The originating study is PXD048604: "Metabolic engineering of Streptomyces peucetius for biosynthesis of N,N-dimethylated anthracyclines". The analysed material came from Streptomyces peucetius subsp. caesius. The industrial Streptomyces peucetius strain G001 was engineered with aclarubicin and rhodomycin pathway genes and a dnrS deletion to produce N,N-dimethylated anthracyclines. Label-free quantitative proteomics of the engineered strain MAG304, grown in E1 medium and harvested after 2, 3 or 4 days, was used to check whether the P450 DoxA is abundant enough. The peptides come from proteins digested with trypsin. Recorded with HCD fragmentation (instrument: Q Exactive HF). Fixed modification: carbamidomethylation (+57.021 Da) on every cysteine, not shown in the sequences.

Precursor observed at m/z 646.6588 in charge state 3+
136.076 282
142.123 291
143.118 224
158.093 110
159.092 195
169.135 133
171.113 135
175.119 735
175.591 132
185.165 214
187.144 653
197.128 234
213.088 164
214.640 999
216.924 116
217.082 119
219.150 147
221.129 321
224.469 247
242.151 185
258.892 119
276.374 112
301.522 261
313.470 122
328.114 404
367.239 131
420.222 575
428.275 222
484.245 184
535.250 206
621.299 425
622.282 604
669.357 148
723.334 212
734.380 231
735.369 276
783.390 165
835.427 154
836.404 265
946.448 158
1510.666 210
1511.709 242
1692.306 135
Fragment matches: 158.093 is y1-NH3+, 175.119 is y1+, 187.144 is a2+, 197.128 is b2-H2O+, 242.151 is int(LAG), 328.114 is int(PDD), 420.222 is y4+, 535.250 is y5+, 622.282 is y6+, 735.369 is y7+, 783.390 is b8+, 836.404 is y8+
Candidate sequences:
- ITPDDLAGATFTISN[Deamidated]TGSR: 80%
- ITPDDLAGATFTISNTGSR isolated at M+1: 10%
The extra dalton could be deamidation or an isotope peak.
Observed mass: 1936.955 Da